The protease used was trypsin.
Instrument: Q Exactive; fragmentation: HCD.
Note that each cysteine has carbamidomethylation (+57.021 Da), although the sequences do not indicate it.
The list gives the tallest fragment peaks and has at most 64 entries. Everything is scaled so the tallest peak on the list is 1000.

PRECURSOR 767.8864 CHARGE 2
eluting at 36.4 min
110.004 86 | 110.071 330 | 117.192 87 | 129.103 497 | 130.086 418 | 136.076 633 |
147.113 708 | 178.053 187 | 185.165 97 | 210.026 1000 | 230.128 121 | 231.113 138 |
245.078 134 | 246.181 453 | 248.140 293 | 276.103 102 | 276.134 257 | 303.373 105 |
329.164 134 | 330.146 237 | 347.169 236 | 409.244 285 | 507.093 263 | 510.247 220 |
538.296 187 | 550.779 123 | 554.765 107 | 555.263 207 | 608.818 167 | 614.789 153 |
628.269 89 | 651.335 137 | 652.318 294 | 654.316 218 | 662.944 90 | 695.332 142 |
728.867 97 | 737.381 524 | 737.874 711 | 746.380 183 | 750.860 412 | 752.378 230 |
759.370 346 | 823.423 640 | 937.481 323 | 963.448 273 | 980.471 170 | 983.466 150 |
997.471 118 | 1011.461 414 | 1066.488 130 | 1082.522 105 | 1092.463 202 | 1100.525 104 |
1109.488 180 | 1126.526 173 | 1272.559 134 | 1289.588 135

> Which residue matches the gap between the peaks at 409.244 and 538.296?
Difference 129.052, in line with glutamate (E) (residue mass 129.043).

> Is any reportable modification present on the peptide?
Yes, as follows: citrullination on R6.

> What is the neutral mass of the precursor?
1533.758 Da, obtained as 2 × (m/z − 1.00728).

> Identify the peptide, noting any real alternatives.
QFAAHR[Deamidated]AVDEYVK
How sure: probable, 90%

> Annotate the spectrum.
147.113 [y1] | 246.181 [y2] | 409.244 [y3] | 538.296 [y4] | 752.378 [y6] | 823.423 [y7] | 276.134 [b2] | 347.169 [b3] | 555.263 [b5] | 997.471 [b9] | 1126.526 [b10] | 1289.588 [b11] | 129.103 [y1-H2O] | 130.086 [y1-NH3] | 1100.525 [y9-NH3] | 550.779 [y9-NH3²⁺] | 329.164 [b3-H2O] | 330.146 [b3-NH3] | 695.332 [b6-NH3] | 980.471 [b9-NH3] | 1109.488 [b10-NH3] | 554.765 [b10-H2O²⁺] | 1272.559 [b11-NH3] | 248.140 [a2] | 759.370 [p-NH3²⁺] | 245.078 [internal DE] | 110.071 [imm(H)] | 136.076 [imm(Y)]

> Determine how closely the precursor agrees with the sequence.
The mass error is +0.4 ppm, as the calculated m/z is 767.8861.

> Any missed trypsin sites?
None.

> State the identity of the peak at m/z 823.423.
Identity of m/z 823.423: y7 - the last 7 residues (AVDEYVK), charge 1+.

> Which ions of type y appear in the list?
y1, y2, y3, y4, y6 and y7.